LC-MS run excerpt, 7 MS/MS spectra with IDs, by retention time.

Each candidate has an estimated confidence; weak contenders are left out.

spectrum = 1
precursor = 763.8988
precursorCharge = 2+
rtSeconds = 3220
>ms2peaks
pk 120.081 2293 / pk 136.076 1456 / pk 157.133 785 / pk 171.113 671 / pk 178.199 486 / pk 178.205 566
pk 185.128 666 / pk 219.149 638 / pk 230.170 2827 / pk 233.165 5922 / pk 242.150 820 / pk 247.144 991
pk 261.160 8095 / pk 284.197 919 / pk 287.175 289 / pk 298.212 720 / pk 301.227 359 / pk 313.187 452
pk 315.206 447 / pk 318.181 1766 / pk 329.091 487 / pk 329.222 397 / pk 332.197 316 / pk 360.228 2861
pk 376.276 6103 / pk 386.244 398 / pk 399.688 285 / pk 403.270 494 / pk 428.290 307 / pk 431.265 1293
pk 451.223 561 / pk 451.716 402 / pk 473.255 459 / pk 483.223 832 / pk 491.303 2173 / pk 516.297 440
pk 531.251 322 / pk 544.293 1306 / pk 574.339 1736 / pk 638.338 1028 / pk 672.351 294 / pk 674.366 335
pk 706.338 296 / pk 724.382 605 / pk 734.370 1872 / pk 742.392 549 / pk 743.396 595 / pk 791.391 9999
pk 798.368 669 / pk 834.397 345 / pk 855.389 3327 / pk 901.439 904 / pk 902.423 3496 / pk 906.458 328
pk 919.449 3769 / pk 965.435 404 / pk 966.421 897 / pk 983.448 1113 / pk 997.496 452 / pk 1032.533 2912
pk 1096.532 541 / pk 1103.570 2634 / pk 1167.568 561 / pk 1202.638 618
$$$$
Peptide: LFVALQGC(+57.02)M(+15.99)DK(+229.16)
Chance of being right: 0.99
Modifications: carbamidomethylation on C8, oxidation on M9 and a TMT 6/10/11-plex tag on K11
Calculated mass: 1525.7836 Da
Explained intensity: 80%
Protein: Very long-chain specific acyl-CoA dehydrogenase, mitochondrial (Acadvl, P50544)
Position in protein: 471-481
Order taken from the database: L1-F2
Labelled peaks:
* 120.081 = immonium F
* 157.133 = int(AL-CO)
* 171.113 = int(VA)
* 185.128 = int(AL)
* 219.149 = int(FV-CO)
* 230.170 = whole tag
* 233.165 = a2
* 242.150 = int(LQ)
* 247.144 = int(FV)
* 261.160 = b2
* 284.197 = int(VAL)
* 313.187 = int(ALQ)
* 318.181 = int(FVA)
* 360.228 = b3
* 376.276 = y1
* 403.270 = a4
* 431.265 = b4
* 483.223 = y6-H2O++
* 491.303 = y2
* 574.339 = y3-CH4SO
* 638.338 = y3
* 734.370 = y4-CH4SO
* 791.391 = y5-CH4SO
* 798.368 = y4
* 855.389 = y5
* 919.449 = y6-CH4SO
* 965.435 = y6-H2O
* 966.421 = y6-NH3
* 983.448 = y6
* 1032.533 = y7-CH4SO
* 1096.532 = y7
* 1103.570 = y8-CH4SO
* 1167.568 = y8
* 1202.638 = y9-CH4SO

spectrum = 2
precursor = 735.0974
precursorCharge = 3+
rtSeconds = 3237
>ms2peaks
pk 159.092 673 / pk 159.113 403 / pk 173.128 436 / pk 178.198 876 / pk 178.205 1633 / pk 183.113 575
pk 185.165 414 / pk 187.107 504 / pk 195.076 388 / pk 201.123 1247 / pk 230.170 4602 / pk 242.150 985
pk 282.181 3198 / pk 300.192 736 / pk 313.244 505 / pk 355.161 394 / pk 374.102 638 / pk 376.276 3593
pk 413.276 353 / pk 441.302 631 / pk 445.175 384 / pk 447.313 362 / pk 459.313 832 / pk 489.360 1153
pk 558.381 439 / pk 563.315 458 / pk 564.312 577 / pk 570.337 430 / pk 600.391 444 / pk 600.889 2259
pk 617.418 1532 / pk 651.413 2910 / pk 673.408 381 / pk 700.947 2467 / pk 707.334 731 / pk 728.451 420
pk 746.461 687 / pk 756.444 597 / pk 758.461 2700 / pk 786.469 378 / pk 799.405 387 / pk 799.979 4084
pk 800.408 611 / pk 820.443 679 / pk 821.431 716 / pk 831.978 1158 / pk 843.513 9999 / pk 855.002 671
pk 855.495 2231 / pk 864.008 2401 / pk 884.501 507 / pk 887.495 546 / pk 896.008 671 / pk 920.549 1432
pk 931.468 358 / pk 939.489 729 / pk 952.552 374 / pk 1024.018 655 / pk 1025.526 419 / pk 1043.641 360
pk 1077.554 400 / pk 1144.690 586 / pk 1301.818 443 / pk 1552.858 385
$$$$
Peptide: LSVLQM(+15.99)DVTK(+229.16)PEQIK(+229.16)
Chance of being right: 0.99
Modifications: oxidation on M6, a TMT 6/10/11-plex tag on K10 and a TMT 6/10/11-plex tag on K15
Calculated mass: 2202.2699 Da
Explained intensity: 75%
Protein: Estradiol 17-beta-dehydrogenase 2 (Hsd17b2, P51658)
Position in protein: 133-147
Order taken from the database: L1-S2
Labelled peaks:
* 159.113 = int(SV-CO)
* 173.128 = a2
* 183.113 = b2-H2O
* 187.107 = int(SV)
* 201.123 = b2
* 230.170 = whole tag
* 242.150 = int(LQ)
* 282.181 = b3-H2O
* 300.192 = b3
* 355.161 = int(PEQ)
* 376.276 = y1
* 413.276 = b4
* 441.302 = int(TK(+229.16)-H2O)
* 459.313 = int(TK(+229.16))
* 489.360 = y2
* 558.381 = int(VTK(+229.16))
* 600.391 = y3-NH3
* 600.889 = y6++
* 617.418 = y3
* 651.413 = y7++
* 673.408 = int(DVTK(+229.16))
* 700.947 = y8++
* 728.451 = y4-H2O
* 746.461 = y4
* 758.461 = y9++
* 799.979 = y10-CH4SO++
* 831.978 = y10++
* 843.513 = y5
* 864.008 = y11-CH4SO++
* 887.495 = y11-NH3++
* 896.008 = y11++
* 920.549 = y12-CH4SO++
* 952.552 = y12++
* 1301.818 = y7

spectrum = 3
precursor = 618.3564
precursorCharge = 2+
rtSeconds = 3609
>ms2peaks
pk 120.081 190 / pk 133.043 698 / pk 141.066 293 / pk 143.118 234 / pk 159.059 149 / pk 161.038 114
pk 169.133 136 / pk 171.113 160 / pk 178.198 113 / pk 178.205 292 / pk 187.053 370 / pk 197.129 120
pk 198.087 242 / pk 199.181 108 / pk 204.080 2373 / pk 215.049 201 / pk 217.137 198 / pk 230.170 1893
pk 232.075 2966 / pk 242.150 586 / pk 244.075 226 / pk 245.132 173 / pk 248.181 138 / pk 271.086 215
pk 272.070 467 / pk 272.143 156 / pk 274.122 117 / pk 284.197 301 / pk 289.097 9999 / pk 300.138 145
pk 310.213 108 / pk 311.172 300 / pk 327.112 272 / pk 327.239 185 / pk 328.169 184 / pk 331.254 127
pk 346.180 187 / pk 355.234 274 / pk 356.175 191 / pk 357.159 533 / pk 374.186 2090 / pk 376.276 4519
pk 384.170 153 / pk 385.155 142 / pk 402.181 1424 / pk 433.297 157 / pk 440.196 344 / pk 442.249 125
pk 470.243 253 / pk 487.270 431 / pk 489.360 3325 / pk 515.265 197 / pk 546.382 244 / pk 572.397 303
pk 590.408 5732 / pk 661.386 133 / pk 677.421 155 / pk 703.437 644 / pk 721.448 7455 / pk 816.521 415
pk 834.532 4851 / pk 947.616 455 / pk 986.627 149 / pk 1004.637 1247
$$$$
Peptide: C(+57.02)AGLLMTLK(+229.16)
Chance of being right: 0.99
Modifications: carbamidomethylation on C1 and a TMT 6/10/11-plex tag on K9
Calculated mass: 1234.6980 Da
Explained intensity: 89%
Protein: Argininosuccinate lyase (Asl, Q91YI0)
Position in protein: 307-315
Order taken from the database: C1-A2
Labelled peaks:
* 133.043 = a1
* 143.118 = int(GL-CO)
* 171.113 = int(GL)
* 204.080 = a2
* 217.137 = int(LM-CO)
* 230.170 = whole tag
* 232.075 = b2
* 242.150 = int(AGL)
* 245.132 = int(LM)
* 271.086 = b3-H2O
* 284.197 = int(GLL)
* 289.097 = b3
* 328.169 = int(LMT-H2O)
* 346.180 = int(LMT)
* 355.234 = int(AGLL)
* 374.186 = a4
* 376.276 = y1
* 384.170 = b4-H2O
* 402.181 = b4
* 487.270 = a5
* 489.360 = y2
* 515.265 = b5
* 572.397 = y3-H2O
* 590.408 = y3
* 703.437 = y4-H2O
* 721.448 = y4
* 816.521 = y5-H2O
* 834.532 = y5
* 947.616 = y6
* 986.627 = y7-H2O
* 1004.637 = y7

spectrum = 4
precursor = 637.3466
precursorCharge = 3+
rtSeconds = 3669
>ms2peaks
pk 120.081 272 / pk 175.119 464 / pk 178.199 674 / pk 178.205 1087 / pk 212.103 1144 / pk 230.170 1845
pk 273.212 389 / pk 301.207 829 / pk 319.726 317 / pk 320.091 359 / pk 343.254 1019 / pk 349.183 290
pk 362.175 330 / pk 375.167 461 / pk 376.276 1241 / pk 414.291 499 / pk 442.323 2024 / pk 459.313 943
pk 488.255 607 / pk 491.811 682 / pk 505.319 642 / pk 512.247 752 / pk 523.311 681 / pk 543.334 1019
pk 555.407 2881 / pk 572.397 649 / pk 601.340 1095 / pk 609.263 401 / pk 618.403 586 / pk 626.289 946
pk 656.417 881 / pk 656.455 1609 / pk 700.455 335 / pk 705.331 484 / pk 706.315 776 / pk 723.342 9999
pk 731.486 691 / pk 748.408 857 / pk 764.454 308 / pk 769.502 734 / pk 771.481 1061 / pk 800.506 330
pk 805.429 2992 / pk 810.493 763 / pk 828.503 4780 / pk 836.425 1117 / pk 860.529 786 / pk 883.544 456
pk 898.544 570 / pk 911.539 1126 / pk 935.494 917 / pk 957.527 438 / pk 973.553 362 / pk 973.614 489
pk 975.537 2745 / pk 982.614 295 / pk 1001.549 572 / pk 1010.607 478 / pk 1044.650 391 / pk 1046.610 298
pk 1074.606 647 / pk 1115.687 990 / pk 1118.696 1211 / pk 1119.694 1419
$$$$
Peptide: (+229.16)-LVITN(+0.98)GM(+15.99)VIPNYSSR
Chance of being right: 0.99
Modifications: a TMT 6/10/11-plex tag on the N-terminus, deamidation on N5 and oxidation on M7
Calculated mass: 1909.0182 Da
Explained intensity: 60%
Protein: Urocanate hydratase (Uroc1, Q8VC12)
Position in protein: 174-188
Order taken from the database: none
Labelled peaks:
* 175.119 = y1
* 212.103 = int(PN)
* 230.170 = whole tag
* 320.091 = int(N(+0.98)GM(+15.99))
* 343.254 = b1
* 349.183 = y3
* 362.175 = y6++
* 375.167 = int(PNY)
* 442.323 = b2
* 512.247 = y4
* 555.407 = b3
* 609.263 = y5-NH3
* 626.289 = y5
* 656.455 = b4
* 705.331 = y6-H2O
* 706.315 = y6-NH3
* 723.342 = y6
* 771.481 = b5
* 800.506 = a6
* 810.493 = b6-H2O
* 828.503 = b6
* 836.425 = y7
* 911.539 = b7-CH4SO
* 935.494 = y8
* 957.527 = b7-H2O
* 975.537 = b7
* 1010.607 = b8-CH4SO
* 1046.610 = a8
* 1074.606 = b8

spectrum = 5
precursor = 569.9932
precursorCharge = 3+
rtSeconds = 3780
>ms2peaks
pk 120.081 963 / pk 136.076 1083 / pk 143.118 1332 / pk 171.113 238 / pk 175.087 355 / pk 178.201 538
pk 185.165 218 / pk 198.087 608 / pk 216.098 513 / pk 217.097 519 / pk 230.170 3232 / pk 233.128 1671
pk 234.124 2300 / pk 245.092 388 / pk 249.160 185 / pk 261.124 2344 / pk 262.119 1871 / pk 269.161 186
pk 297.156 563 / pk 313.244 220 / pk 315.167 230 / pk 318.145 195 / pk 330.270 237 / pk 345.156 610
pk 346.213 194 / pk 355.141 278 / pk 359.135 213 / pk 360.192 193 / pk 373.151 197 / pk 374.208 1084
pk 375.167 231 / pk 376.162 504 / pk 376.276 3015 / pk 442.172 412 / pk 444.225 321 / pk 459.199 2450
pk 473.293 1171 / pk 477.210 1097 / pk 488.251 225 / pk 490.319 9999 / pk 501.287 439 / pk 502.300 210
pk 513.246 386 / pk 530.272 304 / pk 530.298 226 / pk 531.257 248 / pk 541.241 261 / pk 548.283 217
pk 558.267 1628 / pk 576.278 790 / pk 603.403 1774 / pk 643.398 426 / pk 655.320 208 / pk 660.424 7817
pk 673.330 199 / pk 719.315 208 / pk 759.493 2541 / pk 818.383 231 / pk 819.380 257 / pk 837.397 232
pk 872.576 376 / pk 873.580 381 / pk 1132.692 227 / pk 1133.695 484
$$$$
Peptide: NFNTVPYIVGINK(+229.16)
Chance of being right: 0.99
Modifications: a TMT 6/10/11-plex tag on K13
Calculated mass: 1706.9558 Da
Explained intensity: 87%
Order taken from the database: N1-F2
Labelled peaks:
* 120.081 = immonium F
* 136.076 = immonium Y
* 143.118 = int(GI-CO)
* 171.113 = int(GI)
* 198.087 = int(NT-H2O)
* 216.098 = int(NT)
* 230.170 = whole tag
* 233.128 = int(PY-CO)
* 234.124 = a2
* 245.092 = b2-NH3
* 261.124 = int(PY)
* 262.119 = b2
* 297.156 = int(NTV-H2O)
* 315.167 = int(NTV)
* 359.135 = b3-NH3
* 360.192 = int(VPY)
* 374.208 = int(PYI)
* 376.162 = b3
* 376.276 = y1
* 459.199 = b4-H2O
* 473.293 = y2-NH3
* 477.210 = b4
* 490.319 = y2
* 530.298 = int(PYIVG)
* 548.283 = a5
* 558.267 = b5-H2O
* 576.278 = b5
* 603.403 = y3
* 643.398 = y4-NH3
* 655.320 = b6-H2O
* 660.424 = y4
* 673.330 = b6
* 759.493 = y5
* 818.383 = b7-H2O
* 872.576 = y6
* 873.580 = y6 isotope
* 1132.692 = y8

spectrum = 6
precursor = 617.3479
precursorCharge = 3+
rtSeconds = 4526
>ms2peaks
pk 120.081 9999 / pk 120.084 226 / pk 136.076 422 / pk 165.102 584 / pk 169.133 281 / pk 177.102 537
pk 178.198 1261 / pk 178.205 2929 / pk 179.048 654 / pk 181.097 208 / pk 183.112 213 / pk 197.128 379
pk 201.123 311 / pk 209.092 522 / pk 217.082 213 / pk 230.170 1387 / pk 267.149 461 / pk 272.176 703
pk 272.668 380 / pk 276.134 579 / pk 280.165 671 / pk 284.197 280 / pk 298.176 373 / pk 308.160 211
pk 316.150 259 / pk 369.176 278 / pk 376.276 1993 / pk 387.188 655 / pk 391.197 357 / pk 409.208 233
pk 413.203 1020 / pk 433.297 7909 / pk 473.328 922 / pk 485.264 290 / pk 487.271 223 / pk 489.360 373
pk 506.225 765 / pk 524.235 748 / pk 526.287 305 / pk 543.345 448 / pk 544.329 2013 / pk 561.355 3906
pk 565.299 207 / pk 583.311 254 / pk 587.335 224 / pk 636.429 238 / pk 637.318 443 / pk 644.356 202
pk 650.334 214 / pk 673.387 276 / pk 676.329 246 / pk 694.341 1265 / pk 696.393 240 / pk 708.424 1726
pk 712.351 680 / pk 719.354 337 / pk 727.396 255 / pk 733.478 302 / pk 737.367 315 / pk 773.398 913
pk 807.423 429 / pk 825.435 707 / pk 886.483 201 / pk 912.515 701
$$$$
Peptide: EPVTDIGLLGFFQGK(+229.16)
Chance of being right: 0.99
Modifications: a TMT 6/10/11-plex tag on K15
Calculated mass: 1849.0188 Da
Explained intensity: 72%
Protein: Isochorismatase domain-containing protein 2B (Isoc2b, Q9DCC7)
Position in protein: 186-200
Order taken from the database: E1-G7, G10-F11
Labelled peaks:
* 120.081 = immonium F
* 169.133 = int(PV-CO)
* 183.112 = int(VT-H2O)
* 197.128 = int(PV)
* 201.123 = int(VT)
* 209.092 = b2-H2O
* 217.082 = int(TD)
* 230.170 = whole tag
* 272.668 = y3-NH3++
* 276.134 = int(FQ)
* 284.197 = int(IGL)
* 298.176 = a3
* 308.160 = b3-H2O
* 316.150 = int(VTD)
* 376.276 = y1
* 387.188 = int(TDIG)
* 409.208 = b4-H2O
* 413.203 = int(PVTD)
* 433.297 = y2
* 524.235 = b5-H2O
* 526.287 = int(PVTDI)
* 543.345 = y3-H2O
* 544.329 = y3-NH3
* 561.355 = y3
* 583.311 = int(PVTDIG)
* 637.318 = b6-H2O
* 694.341 = b7-H2O
* 708.424 = y4
* 712.351 = b7
* 807.423 = b8-H2O
* 825.435 = b8
* 912.515 = y6

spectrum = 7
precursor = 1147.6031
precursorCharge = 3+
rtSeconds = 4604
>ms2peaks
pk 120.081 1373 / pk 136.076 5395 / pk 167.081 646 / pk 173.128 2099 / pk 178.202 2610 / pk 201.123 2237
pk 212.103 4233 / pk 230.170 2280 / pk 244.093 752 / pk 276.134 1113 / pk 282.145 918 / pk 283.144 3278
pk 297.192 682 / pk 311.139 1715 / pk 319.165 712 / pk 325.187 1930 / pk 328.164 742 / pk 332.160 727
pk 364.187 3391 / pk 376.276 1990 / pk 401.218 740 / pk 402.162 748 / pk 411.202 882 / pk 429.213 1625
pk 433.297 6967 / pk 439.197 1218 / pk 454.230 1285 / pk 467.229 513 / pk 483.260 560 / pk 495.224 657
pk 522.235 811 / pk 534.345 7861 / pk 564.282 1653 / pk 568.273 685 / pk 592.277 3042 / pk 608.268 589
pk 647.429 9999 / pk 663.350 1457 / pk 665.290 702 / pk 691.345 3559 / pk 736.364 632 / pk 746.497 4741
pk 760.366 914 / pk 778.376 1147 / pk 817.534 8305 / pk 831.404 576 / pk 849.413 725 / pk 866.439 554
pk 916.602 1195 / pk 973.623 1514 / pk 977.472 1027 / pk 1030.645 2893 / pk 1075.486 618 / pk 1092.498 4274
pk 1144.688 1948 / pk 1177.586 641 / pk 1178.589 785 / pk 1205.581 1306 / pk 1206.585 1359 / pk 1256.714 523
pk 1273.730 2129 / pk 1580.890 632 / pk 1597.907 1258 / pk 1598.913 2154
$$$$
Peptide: SIYFQPPSFYVSAQDLPNIENGGVAVLTGK(+229.16)
Chance of being right: 0.99
Modifications: a TMT 6/10/11-plex tag on K30
Calculated mass: 3439.7867 Da
Explained intensity: 79%
Protein: Apoptosis-inducing factor 1, mitochondrial (Aifm1, Q9Z0X1)
Position in protein: 201-230
Order taken from the database: S1-I2, F4-P6, P7-L16, P17-I19
Labelled peaks:
* 120.081 = immonium F
* 136.076 = immonium Y
* 173.128 = a2
* 201.123 = b2
* 212.103 = int(PN)
* 230.170 = whole tag
* 244.093 = int(QD)
* 276.134 = int(FQ)
* 282.145 = int(PPS)
* 283.144 = int(YF-CO)
* 311.139 = int(YF)
* 325.187 = int(LPN)
* 328.164 = int(NGGV)
* 332.160 = int(PSF)
* 364.187 = b3
* 376.276 = y1
* 402.162 = int(SAQD)
* 429.213 = int(PPSF)
* 433.297 = y2
* 439.197 = int(YFQ)
* 454.230 = int(QDLP)
* 495.224 = int(PSFY)
* 534.345 = y3
* 568.273 = int(PNIEN)
* 592.277 = int(PPSFY)
* 647.429 = y4
* 691.345 = int(PPSFYV)
* 736.364 = b6
* 746.497 = y5
* 817.534 = y6
* 916.602 = y7
* 973.623 = y8
* 1030.645 = y9
* 1144.688 = y10
* 1256.714 = y11-NH3
* 1273.730 = y11
* 1580.890 = y14-NH3
* 1597.907 = y14
* 1598.913 = y14 isotope

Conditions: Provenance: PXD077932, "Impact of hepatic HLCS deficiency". The sample material stems from Mus musculus. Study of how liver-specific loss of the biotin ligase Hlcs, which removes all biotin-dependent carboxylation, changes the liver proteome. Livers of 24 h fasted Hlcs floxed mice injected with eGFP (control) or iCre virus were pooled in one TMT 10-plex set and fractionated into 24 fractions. Sample details: run type: fraction series; material: liver; genotype: Hlcs floxed; time: 24 h fasted; tmt mix: eGFP-injected control and iCre-injected Hlcs liver knockout; fraction: 7. The proteins were cleaved with trypsin. These are HCD spectra acquired on Orbitrap Fusion Lumos.